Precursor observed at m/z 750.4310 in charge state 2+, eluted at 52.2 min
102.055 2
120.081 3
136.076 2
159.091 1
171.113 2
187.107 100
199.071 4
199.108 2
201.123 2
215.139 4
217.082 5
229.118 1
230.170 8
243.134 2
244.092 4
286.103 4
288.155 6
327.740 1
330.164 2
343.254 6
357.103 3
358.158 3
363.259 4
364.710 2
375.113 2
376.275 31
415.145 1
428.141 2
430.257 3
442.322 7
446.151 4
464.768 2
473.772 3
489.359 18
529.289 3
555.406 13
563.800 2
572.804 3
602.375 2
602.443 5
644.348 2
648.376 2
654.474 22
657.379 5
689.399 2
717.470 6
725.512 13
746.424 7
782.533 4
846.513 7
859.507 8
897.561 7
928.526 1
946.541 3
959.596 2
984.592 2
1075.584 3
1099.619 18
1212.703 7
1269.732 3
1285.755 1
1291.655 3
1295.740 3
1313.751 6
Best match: [TMT6plex]-LVLVAGDSDLTPA
Estimated probability: 0.99
Share of listed intensity explained: 59%
Bonds covered: 11 of 12
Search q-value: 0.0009
Source protein: NYN domain-containing protein (DQK91_09150, A0A6P1ZKG8)
Organism: Oceanidesulfovibrio marinus
Assignments: {"187.107": "y_2 +PA", "288.155": "y_3 +T", "343.254": "b_1 +[TMT6plex]-L", "442.322": "b_2 +V", "555.406": "b_3 +L", "654.474": "b_4 +V", "725.512": "b_5 +A", "782.533": "b_6 +G", "897.561": "b_7 +D", "984.592": "b_8 +S", "1099.619": "b_9 +D", "1212.703": "b_10 +L", "1313.751": "b_11 +T", "1295.740": "b_11-H2O", "1285.755": "a_11", "171.113": "internal VA", "199.108": "internal TP", "201.123": "internal DL-CO", "215.139": "internal LT", "229.118": "internal DL", "244.092": "internal AGD", "330.164": "internal DLT", "375.113": "internal GDSD", "230.170": "cleaved tag"}

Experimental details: Taxonomy: Oceanidesulfovibrio marinus. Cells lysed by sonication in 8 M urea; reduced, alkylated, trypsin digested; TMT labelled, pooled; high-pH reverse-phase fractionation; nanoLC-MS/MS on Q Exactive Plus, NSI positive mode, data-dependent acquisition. Conditions of this sample: run type: fraction series; strain: CS1; material: cells. Enzymatic digestion was performed using trypsin. Instrument used: Q Exactive Plus. Fragmentation used: HCD.